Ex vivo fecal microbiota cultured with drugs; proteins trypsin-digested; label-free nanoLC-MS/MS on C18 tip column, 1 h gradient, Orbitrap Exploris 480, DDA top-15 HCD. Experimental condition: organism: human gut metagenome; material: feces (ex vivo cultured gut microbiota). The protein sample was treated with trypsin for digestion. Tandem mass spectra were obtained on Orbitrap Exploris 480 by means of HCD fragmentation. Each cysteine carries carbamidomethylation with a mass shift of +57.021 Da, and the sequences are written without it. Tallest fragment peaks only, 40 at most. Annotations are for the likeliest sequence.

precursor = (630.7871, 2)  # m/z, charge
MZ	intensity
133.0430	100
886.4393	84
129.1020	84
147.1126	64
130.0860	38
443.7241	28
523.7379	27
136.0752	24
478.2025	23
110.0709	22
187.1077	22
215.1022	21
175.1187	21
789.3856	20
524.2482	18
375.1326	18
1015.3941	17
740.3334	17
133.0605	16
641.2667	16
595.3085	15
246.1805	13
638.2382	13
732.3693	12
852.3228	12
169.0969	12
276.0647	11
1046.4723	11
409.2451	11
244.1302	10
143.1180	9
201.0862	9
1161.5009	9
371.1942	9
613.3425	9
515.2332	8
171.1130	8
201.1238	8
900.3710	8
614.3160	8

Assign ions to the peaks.
110.07 is H immonium; 129.10 is y1-H2O; 130.09 is y1-NH3; 133.04 is C(cam) immonium; 136.08 is Y immonium; 147.11 is y1; 187.11 is a2; 215.10 is b2; 246.18 is y2; 276.06 is internal-DC; 375.13 is b3; 409.25 is y3; 443.72 is y8^2+; 478.20 is internal-PGHAD; 523.74 is y9^2+; 595.31 is y5; 641.27 is internal-PGHADY; 732.37 is y6; 789.39 is y7; 852.32 is b8; 886.44 is y8; 1015.39 is b9; 1046.47 is y9; 1161.50 is y10

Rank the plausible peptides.
#1 VDCPGHADYVK 0.99

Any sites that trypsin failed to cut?
None present.